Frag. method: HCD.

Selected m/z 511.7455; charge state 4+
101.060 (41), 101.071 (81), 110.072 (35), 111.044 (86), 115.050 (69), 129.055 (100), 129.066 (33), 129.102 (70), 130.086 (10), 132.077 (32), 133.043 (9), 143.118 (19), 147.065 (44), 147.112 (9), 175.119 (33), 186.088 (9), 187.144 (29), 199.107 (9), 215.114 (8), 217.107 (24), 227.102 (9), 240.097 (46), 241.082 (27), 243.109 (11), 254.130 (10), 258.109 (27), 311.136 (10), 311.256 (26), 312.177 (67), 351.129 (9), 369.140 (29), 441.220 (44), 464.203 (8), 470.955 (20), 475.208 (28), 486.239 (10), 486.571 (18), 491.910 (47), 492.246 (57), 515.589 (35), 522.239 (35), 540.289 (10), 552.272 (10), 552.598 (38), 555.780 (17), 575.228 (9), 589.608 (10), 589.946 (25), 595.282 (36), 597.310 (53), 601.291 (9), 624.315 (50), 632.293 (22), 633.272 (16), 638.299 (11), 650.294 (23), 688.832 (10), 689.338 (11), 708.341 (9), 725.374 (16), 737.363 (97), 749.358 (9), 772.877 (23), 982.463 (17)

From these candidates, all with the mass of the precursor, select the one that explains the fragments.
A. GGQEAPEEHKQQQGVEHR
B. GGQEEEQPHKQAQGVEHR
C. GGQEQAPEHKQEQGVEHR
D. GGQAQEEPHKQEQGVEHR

C: GGQEQAPEHKQEQGVEHR. In terms of matched b and y ions, the counts are 9 for A, 9 for B, 17 for C and 14 for D.

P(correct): 99%
Explained peaks: 101.071 is Q immonium | 110.072 is H immonium | 115.050 is b2 | 175.119 is y1 | 215.114 is a3 | 243.109 is b3 | 312.177 is y2 | 441.220 is y3 | 491.910 is y12(3+) | 492.246 is y12(3+) M+1 | 515.589 is y13(3+) | 540.289 is y4 | 555.780 is y9(2+) | 597.310 is y5 | 601.291 is y15(3+) | 624.315 is y10(2+) | 650.294 is b7-H2O | 688.832 is y11(2+) | 689.338 is y11(2+) M+1 | 708.341 is y6-NH3 | 725.374 is y6 | 737.363 is y12(2+) | 749.358 is internal PEHKQE | 772.877 is y13(2+) | 982.463 is y8